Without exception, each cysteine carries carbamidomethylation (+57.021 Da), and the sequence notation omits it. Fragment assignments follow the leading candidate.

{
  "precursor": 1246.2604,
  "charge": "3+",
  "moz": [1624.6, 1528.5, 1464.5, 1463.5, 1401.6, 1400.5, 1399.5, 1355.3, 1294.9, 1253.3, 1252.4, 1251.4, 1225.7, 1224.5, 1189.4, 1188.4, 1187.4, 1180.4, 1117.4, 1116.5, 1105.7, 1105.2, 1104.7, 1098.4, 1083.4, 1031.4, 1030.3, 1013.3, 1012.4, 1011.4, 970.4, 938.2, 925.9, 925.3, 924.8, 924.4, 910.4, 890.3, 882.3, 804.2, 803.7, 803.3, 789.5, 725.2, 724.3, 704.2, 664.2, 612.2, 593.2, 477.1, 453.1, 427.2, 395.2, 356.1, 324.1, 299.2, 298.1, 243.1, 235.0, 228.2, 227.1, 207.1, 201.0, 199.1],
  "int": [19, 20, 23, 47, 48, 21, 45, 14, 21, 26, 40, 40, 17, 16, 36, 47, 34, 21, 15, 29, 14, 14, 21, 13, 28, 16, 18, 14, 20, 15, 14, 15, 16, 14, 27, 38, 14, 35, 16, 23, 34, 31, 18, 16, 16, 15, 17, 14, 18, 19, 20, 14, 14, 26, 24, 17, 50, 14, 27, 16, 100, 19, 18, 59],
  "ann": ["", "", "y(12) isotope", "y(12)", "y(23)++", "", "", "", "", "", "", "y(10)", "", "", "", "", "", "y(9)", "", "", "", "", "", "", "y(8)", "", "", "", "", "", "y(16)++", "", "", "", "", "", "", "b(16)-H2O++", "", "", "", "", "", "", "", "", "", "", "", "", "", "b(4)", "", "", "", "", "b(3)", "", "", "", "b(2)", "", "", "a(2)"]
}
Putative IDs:
#1 LLAEPPEEGTLWTVNFPHLEPDAPEPEM[Oxidation]VFCR	highly likely
Modifications: oxidation on M28 | Calculated monoisotopic mass: 3735.7589 Da | Bonds covered: 9 of 31 | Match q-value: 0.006 | From protein: 5'-nucleotidase (Tery_1774, Q114P0) | Taxon: Trichodesmium erythraeum | Measured neutral mass: 3735.759 Da | Order not fixed by the main ion series: P5-G9, T10-F16, P17-E20, P21-D22, E25-R32

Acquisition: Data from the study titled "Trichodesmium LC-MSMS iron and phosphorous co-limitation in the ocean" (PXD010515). Biological source: Trichodesmium erythraeum IMS101. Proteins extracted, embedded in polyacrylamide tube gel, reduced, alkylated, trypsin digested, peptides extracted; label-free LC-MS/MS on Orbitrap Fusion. Recorded for this sample: strain: IMS101. Proteins were digested with trypsin. MS instrument: Orbitrap Fusion. Fragment masses are of low resolution, good to about 0.5 m/z.